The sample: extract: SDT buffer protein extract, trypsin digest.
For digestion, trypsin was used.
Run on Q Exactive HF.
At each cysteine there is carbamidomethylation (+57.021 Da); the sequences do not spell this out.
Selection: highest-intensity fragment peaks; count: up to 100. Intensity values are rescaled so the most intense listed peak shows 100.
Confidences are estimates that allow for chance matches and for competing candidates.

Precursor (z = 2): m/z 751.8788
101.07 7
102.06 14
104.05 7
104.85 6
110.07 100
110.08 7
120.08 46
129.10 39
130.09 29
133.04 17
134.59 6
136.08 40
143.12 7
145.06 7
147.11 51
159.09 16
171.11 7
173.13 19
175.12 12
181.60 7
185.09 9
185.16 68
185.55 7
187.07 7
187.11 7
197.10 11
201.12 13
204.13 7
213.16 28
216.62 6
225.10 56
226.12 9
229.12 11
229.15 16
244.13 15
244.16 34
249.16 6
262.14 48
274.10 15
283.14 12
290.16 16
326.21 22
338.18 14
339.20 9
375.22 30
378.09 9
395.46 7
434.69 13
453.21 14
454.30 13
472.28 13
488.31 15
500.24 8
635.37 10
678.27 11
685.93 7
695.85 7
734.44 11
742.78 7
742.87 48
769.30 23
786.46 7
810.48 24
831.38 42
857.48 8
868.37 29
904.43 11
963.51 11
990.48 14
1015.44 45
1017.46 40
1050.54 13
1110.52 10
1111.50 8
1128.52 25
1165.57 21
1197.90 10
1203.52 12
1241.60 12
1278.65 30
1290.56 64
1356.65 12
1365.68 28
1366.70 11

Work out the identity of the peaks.
imm H 110.07; imm F 120.08; y1-18 129.10; y1-17 130.09; y1 147.11; int SL-28 173.13; a2 197.10; int SL 201.12; b2 225.10; int LD 229.12; y2-18 244.13; y2 262.14; b3 338.18; y3 375.22; b8(2+) 434.69; b4 453.21; y4 488.31; y5 635.37; y6 734.44; precursor-18(2+) 742.87; b7 769.30; b8 868.37; y8 963.51; b9 1015.44; y9 1050.54; b10-18 1110.52; b10-17 1111.50; b10 1128.52; y10 1165.57; b11 1241.60; y11 1278.65; b12 1356.65; y12 1365.68

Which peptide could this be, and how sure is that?
HSLDSNDVFILDK
Probability: 99%

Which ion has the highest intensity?
m/z 110.07 represents imm H, namely the immonium ion of histidine.

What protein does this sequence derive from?
Gelsolin-like protein 1 (LOC116300248, A0A6P8IA26, Actinia tenebrosa), residues 190 to 202.

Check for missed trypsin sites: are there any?
None.